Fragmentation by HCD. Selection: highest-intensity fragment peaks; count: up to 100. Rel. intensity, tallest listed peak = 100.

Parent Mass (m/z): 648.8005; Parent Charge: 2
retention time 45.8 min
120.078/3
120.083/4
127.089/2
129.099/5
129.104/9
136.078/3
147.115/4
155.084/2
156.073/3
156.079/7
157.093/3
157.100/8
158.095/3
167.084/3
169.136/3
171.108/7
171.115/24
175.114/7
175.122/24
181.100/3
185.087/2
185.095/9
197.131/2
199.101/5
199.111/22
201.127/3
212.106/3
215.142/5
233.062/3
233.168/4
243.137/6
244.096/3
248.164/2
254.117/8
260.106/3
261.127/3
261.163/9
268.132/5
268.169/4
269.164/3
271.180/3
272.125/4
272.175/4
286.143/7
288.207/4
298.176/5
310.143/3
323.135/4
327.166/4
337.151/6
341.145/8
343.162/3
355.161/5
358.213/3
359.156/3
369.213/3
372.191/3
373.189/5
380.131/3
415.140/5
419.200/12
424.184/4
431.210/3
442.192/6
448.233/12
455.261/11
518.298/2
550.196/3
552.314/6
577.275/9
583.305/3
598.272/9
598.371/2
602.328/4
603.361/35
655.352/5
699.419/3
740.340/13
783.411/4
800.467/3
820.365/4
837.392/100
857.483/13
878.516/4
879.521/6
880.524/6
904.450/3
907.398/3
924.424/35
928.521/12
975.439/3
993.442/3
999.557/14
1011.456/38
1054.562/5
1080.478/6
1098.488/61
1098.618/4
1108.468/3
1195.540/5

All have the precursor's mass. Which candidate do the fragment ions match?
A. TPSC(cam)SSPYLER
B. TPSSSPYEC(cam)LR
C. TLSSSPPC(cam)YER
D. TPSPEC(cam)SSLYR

B: TPSSSPYEC(cam)LR. The matched b and y ions number 8 for A, 14 for B, 5 for C and 7 for D.

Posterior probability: 99%
Peak identities: 837.39 = y6; 1098.49 = y9; 1011.46 = y8; 924.42 = y7; 171.12 = a2; 175.12 = y1; 199.11 = b2; 740.34 = y5; 448.23 = y3; 419.20 = y6²⁺; 598.27 = y10²⁺; 577.28 = y4; 286.14 = b3; 1080.48 = y9-H2O; 442.19 = b5-H2O; 355.16 = b4-H2O; 1195.54 = y10; 268.13 = b3-H2O; 288.21 = y2; 272.13 = int(PSS); 820.37 = y6-NH3; 158.10 = y1-NH3; 993.44 = y8-H2O; 136.08 = immonium Y; 359.16 = int(PSSS); 550.20 = int(PYEC(cam)); 271.18 = y2-NH3; 431.21 = y3-NH3; 907.40 = y7-NH3
Apparently also in the isolation window: TPVAAGTTAAAIPR, 2+, precursor 648.87. Ions: 298.18 = b3; 369.21 = b4; 598.37 = y6; 699.42 = y7; 800.47 = y8; 857.48 = y9; 928.52 = y10; 999.56 = y11